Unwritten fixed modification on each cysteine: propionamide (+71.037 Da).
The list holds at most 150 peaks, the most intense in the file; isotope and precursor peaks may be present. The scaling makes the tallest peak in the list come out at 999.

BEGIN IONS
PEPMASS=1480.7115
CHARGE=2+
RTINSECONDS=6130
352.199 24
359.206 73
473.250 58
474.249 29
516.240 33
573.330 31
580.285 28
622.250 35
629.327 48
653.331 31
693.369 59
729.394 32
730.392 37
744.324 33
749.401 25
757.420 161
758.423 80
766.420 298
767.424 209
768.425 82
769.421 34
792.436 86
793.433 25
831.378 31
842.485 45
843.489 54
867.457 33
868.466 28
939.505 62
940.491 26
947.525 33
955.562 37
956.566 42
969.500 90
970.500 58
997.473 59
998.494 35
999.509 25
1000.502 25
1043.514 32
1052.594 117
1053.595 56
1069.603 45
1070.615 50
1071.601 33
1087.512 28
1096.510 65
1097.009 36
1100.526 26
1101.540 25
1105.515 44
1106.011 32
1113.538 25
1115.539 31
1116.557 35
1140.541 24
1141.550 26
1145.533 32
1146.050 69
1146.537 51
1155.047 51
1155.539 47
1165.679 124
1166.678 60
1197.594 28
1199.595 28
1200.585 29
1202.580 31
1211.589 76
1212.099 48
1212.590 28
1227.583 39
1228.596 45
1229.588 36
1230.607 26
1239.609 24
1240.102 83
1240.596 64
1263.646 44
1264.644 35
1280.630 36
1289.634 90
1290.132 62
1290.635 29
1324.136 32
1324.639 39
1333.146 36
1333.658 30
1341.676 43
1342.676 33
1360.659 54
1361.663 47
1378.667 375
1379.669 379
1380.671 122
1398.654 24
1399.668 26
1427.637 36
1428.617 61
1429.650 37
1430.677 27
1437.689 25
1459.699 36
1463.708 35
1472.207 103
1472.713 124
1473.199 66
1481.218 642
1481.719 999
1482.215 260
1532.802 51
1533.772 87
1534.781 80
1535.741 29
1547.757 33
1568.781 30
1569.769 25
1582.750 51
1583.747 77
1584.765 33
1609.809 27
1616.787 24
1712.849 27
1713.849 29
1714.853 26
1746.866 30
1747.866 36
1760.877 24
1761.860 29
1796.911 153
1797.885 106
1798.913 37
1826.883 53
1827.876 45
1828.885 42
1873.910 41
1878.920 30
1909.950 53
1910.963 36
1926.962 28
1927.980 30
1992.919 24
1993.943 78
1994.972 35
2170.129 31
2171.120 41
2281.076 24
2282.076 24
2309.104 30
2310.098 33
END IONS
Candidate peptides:
* ERTELKPDFFDPASIMDESVLGVSMF (0.90)
Modified residues: none | Elemental formula: C132H202N30O43S2 | Precursor mass error: +3.4 ppm | Matched intensity: 25% | Bond coverage: 11 of 25 | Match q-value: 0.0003 | Protein: Cohesin subunit SA-2 (STAG2, Q8N3U4) | Protein positions: 1206-1231 | Organism: Homo sapiens | Neutral mass: 2959.408 Da | Residues whose order the peaks leave open: E1-E4, P7-D8, P12-I15, M16-D17, E18-V20, L21-G22, V23-F26
Fragment matches:
a3 359.206
b4 516.240
int(PDFFD) 622.250
b5 629.327
y6 653.331
b6 757.420
b6 isotope 758.423
b8 969.500
b8 isotope 970.500
b19-NH3(2+) 1096.510
b19-NH3(2+) isotope 1097.009
b9 1116.557
b20-H2O(2+) 1145.533
b21-NH3(2+) 1202.580
b22-H2O(2+) 1230.607
b22(2+) 1239.609
b10 1263.646
b10 isotope 1264.644
b23-NH3(2+) 1280.630
b24-NH3(2+) 1324.136
b24-NH3(2+) isotope 1324.639
b11-H2O 1360.659
b11-H2O isotope 1361.663
b11 1378.667
b11 isotope 1379.669
b11 2nd isotope 1380.671
p-NH3(2+) 1472.207
p-NH3(2+) isotope 1472.713
y15 1582.750
y15 isotope 1583.747
b15 1746.866
b15 isotope 1747.866
b17 1992.919

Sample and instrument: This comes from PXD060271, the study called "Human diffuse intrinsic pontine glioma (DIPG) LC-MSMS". Sampled organism(s): Homo sapiens. Proteolysis: trypsin. The measurements used Q Exactive HF as the mass spectrometer and HCD for fragmentation.